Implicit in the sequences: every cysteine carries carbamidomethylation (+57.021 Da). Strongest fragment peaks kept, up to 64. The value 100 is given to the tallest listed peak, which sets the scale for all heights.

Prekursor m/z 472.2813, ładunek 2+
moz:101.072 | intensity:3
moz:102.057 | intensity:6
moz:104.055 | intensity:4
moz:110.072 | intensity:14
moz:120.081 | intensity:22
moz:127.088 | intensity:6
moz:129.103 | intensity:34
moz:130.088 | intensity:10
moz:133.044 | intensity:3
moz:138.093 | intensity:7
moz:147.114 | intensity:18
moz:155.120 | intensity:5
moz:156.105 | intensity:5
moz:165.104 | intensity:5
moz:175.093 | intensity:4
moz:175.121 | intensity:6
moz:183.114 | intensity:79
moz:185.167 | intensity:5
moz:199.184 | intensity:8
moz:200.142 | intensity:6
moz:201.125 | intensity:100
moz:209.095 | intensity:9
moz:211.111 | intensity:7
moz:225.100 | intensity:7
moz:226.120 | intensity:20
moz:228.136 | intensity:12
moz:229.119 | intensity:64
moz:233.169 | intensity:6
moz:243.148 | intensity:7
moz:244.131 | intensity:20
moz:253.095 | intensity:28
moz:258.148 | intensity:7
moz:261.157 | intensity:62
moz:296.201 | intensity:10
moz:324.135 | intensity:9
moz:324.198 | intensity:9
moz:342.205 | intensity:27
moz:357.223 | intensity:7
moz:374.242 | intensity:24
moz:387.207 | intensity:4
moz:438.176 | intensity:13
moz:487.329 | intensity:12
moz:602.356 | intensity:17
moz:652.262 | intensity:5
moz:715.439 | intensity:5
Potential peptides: {"EVLDLLNK": "99%"}
Mods: none; Chemical formula: C42H74N10O14; Error: +10.0 ppm; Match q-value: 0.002; Residues whose order the peaks leave open: E1-V2
Explained peaks: 201.125 a2+, 229.119 b2+, 261.157 y2+, 129.103 y1-H2O+, 342.205 b3+, 374.242 y3+, 244.131 y2-NH3+, 147.114 y1+, 602.356 y5+, 228.136 int LN, 487.329 y4+, 130.088 y1-NH3+, 324.198 b3-H2O+, 243.148 y2-H2O+, 211.111 b2-H2O+, 102.057 a1+, 200.142 int LN-CO, 715.439 y6+

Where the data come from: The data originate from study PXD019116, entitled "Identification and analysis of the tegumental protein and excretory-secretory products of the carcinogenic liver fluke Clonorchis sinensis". The study's record names Rattus norvegicus and Clonorchis sinensis. The sample: time: adult stage. Proteolysis was carried out with trypsin. Instrument = LTQ Orbitrap Elite.